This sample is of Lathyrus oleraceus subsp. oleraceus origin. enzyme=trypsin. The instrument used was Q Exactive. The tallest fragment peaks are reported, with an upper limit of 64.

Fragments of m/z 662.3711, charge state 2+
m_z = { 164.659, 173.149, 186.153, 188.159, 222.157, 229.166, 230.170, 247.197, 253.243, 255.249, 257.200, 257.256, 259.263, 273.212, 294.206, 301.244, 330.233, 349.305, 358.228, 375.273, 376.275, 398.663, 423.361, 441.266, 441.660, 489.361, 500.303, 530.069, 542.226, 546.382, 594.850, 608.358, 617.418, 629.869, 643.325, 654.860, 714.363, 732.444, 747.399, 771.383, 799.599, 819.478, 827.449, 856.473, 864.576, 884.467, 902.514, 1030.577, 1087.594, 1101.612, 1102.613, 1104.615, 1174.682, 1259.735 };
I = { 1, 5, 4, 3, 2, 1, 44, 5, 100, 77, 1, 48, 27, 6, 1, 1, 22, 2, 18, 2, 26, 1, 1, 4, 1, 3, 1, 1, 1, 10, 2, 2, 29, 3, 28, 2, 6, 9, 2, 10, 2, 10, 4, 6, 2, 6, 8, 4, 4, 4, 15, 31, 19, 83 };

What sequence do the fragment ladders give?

Precursor record: m/z 662.3711 | charge 2+ | neutral mass 1322.728 Da.

Reading the y ions from the C-terminus, with water plus a proton (19.018) as the start:
y1 376.275: +357.257 = K(+229.16)
y2 489.361: +113.086 = L/I
y3 546.382: +57.021 = G
y4 617.418: +71.036 = A
y5 732.444: +115.026 = D
y6 819.478: +87.034 = S
End of the y ladder to MH+: 504.26 = maybe M(+15.99) + Q, after taking off the terminal +229.16; order not shown

Partial sequence: [504.26]SDAGLK[TMT6plex]. Read L as L or I.

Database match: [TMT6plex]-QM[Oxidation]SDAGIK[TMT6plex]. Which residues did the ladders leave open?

504.26 = [TMT6plex]-QM[Oxidation] (calculated 504.257)
The peptide's calculated mass is 1322.727 Da.

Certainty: near certain
Identified fragments:
230.17  whole tag
617.42  y(4)
643.33  b(4)-CH4SO
376.28  y(1)
330.23  a(1)
358.23  b(1)
771.38  b(6)-CH4SO
819.48  y(6)
546.38  y(3)
732.44  y(5)
902.51  y(7)-CH4SO
884.47  b(7)-CH4SO
714.36  b(5)-CH4SO
441.27  b(2)-CH4SO
489.36  y(2)